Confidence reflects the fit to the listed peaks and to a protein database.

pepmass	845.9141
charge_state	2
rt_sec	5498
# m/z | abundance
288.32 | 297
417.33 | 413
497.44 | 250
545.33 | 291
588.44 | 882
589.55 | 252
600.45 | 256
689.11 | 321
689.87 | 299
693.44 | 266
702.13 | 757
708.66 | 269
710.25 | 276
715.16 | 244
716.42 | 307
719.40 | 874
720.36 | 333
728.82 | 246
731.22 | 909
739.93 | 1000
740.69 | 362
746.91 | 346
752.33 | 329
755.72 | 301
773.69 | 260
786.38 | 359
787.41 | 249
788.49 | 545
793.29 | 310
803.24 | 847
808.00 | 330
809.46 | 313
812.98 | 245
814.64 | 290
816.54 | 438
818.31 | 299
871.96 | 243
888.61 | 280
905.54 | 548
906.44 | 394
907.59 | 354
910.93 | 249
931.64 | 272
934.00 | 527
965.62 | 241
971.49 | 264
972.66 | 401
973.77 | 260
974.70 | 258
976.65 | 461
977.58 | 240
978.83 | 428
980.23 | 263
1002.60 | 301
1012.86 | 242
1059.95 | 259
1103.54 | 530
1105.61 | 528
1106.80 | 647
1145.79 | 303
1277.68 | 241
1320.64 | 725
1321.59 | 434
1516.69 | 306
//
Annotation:
y2 +LR	288.32
y3 +E	417.33
y4 +K[Carbamyl]	588.44
y5 +M	719.40
y6 +W	905.54
y7 +A	976.65
y8 +E	1105.61
y10 +SQ	1320.64
y13++ +GVV	788.49
b8	786.38
b9 +W	972.66
b10 +M	1103.54
b13 +K[Carbamyl]EL	1516.69
y4 iso1	589.55
y5 iso1	720.36
y6 iso1	906.44
b9 iso1	973.77
y7 iso1	977.58
y10 iso1	1321.59
Proposed peptide: DGVVSQEAWMK[Carbamyl]ELR, 90%
Modifications: carbamylation on K11; Precursor mass error: -0.5 ppm; Intensity explained: 35%; Bond coverage: 10 of 13

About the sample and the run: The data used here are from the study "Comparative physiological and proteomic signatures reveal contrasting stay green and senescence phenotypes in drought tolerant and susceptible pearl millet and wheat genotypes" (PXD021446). The study covers Triticum aestivum and [Pennisetum] glaucum subsp. monodii. The sample: extract: total protein, SDS-PAGE pre-fractionated, in-gel tryptic digest. Enzyme: trypsin. Acquisition details: instrument LTQ Orbitrap Elite, fragmentation CID. Fragments were measured at unit resolution, so match them within 0.5 m/z.